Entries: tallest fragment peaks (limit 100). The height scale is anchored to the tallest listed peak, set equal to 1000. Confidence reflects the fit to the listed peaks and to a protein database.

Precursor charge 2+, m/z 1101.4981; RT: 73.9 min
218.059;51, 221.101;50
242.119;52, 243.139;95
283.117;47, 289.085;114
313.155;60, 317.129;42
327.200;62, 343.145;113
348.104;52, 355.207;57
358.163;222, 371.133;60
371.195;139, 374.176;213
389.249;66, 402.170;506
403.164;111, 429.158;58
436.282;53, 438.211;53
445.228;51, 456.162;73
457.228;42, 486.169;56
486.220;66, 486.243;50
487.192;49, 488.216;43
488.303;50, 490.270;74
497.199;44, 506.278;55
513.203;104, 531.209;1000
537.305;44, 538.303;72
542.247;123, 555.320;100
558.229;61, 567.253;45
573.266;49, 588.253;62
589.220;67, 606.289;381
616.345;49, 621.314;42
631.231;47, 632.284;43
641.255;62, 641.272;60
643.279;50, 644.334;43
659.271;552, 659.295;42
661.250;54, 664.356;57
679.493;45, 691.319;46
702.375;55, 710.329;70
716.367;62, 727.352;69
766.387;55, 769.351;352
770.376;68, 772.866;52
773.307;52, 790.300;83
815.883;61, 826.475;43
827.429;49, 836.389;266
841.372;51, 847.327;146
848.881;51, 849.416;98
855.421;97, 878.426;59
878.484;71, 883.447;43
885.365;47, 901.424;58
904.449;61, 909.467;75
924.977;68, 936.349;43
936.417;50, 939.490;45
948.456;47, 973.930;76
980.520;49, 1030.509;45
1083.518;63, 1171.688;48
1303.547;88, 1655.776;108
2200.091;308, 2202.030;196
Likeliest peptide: [Acetyl]-MDLEQMGPQTFLYGC[Carbamidomethyl]ELK
Match confidence: fairly confident
Modifications: acetylation on the N-terminus and carbamidomethylation on C15 | Molecular formula: C96H148N22O31S3 | Monoisotopic mass: 2200.9843 Da | Precursor error: -1.2 ppm | Share of listed intensity explained: 43% | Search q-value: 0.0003 | Neutral mass: 2200.982 Da | Order not shown by the fragments: M1-D2, P8-L12, G14-K18
Fragment matches:
internal-GC[Carbamidomethyl] 218.059
b2 289.085
a3 374.176
b3 402.170
internal-C[Carbamidomethyl]EL 403.164
internal-DLEQ 486.220
b4-H2O 513.203
b4 531.209
y5 606.289
b5-H2O 641.255
b5 659.271
y6 769.351
b6 790.300
y14++ 836.389
b7 847.327
y16-H2O++ 948.456
b11-NH3 1303.547

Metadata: Conditions of this sample: extract: PBS wash with protease inhibitors. Digested with trypsin. Instrument of acquisition: timsTOF Pro.